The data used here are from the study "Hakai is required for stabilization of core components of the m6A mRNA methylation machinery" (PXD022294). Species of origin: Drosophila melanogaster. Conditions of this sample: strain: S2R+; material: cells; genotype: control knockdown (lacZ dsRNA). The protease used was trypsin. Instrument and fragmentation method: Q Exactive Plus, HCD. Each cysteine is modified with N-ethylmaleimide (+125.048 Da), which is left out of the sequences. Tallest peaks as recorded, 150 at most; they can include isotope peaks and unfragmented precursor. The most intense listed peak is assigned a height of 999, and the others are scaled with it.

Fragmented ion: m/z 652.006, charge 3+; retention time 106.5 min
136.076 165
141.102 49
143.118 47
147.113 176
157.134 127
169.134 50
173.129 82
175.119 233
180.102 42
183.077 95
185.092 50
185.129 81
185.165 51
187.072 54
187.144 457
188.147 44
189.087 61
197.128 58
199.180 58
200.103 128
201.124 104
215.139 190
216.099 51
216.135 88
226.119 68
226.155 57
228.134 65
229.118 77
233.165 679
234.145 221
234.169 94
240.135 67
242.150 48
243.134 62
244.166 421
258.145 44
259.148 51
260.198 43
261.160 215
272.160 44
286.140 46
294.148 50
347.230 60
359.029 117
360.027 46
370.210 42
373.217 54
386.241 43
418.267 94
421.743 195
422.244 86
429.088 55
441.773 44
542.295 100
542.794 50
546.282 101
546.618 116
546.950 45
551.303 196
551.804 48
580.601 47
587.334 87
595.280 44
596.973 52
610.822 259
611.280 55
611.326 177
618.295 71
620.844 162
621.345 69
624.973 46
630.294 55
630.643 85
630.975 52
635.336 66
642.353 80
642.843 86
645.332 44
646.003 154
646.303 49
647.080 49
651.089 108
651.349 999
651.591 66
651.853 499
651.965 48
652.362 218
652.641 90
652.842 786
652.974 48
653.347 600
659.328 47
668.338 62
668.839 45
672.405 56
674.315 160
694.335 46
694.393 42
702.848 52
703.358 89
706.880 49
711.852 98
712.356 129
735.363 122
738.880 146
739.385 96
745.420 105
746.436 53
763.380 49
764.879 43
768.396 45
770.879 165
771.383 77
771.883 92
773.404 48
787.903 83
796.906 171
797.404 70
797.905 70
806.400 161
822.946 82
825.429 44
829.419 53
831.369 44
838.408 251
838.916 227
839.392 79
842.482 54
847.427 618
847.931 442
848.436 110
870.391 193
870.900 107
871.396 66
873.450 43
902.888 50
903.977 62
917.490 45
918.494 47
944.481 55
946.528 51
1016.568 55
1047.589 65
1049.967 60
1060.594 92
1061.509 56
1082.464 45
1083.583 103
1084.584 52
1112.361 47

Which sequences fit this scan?
FLTGLSN(deam)HHEATQVAISK
Estimated confidence: confident

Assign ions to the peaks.
147.113  y_1
201.124  y_4-NH3^2
216.135  y_2-H2O
233.165  a_2
234.145  y_2
234.169  a_2 13C
240.135  internal GLS-H2O
258.145  internal GLS
261.160  b_2
272.160  internal LTG
347.230  y_3
418.267  y_4
542.295  y_10^2
542.794  y_10^2 13C
610.822  y_11^2
611.326  y_11^2 13C
646.003  prec-H2O^3
646.303  b_12-H2O^2
659.328  y_12-H2O^2
668.338  y_12^2
668.839  y_12^2 13C
702.848  y_13-H2O^2
711.852  y_13^2
712.356  y_13^2 13C
746.436  y_7
768.396  y_14^2
787.903  y_15-H2O^2
796.906  y_15^2
797.404  y_15^2 13C
797.905  y_15^2 13C2
847.427  y_16^2
847.931  y_16^2 13C
848.436  y_16^2 13C2
903.977  y_17^2
946.528  y_9
1083.583  y_10
1084.584  y_10 13C

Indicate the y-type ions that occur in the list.
y1, y2, y3, y4, y7, y9, y10, y11, y12, y13, y14, y15, y16 and y17.

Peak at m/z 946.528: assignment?
What appears at m/z 946.528 is y_9, namely the last 9 residues (EATQVAISK), charge 1+.